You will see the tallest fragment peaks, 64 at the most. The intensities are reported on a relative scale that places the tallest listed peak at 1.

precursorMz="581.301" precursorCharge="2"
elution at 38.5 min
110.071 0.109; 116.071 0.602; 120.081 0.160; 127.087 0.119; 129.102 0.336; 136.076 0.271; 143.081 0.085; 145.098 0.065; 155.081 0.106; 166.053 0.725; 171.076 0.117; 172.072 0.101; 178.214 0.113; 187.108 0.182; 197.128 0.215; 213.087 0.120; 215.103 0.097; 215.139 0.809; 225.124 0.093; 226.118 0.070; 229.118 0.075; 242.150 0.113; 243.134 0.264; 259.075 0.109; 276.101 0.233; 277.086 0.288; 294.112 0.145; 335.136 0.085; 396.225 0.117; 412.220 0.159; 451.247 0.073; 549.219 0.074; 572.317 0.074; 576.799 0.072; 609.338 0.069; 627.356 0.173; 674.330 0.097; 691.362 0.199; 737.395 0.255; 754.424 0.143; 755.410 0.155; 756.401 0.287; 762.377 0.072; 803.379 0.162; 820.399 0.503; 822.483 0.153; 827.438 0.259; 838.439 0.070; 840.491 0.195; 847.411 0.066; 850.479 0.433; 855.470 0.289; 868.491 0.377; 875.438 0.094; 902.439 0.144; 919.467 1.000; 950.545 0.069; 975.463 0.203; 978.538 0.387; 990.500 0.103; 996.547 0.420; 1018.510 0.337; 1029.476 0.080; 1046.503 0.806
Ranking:
* EIVERQLQM[+15.9949] (99%)
Modified residues: oxidation on M9; Molecular formula: C48H84N14O17S; Matched intensity: 56%; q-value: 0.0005; Precursor neutral mass: 1160.587 Da
Annotated peaks: 166.053 -> y1 | 294.112 -> y2 | 691.362 -> y5 | 820.399 -> y6 | 919.467 -> y7 | 243.134 -> b2 | 755.410 -> b6 | 868.491 -> b7 | 996.547 -> b8 | 276.101 -> y2-H2O | 277.086 -> y2-NH3 | 627.356 -> y5-CH4SO | 674.330 -> y5-NH3 | 756.401 -> y6-CH4SO | 803.379 -> y6-NH3 | 855.470 -> y7-CH4SO | 902.439 -> y7-NH3 | 225.124 -> b2-H2O | 609.338 -> b5-H2O | 737.395 -> b6-H2O | 850.479 -> b7-H2O | 978.538 -> b8-H2O | 215.139 -> a2 | 840.491 -> a7 | 229.118 -> VE internal | 242.150 -> QL internal

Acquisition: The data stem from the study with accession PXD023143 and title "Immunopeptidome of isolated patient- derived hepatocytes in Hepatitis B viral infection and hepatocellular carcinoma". Origin (species): Homo sapiens. Experimental condition: extract: HLA-I bound peptides (immunoprecipitation). Which protease was used? None; the peptides were measured undigested. These are HCD spectra acquired on Orbitrap Fusion Lumos.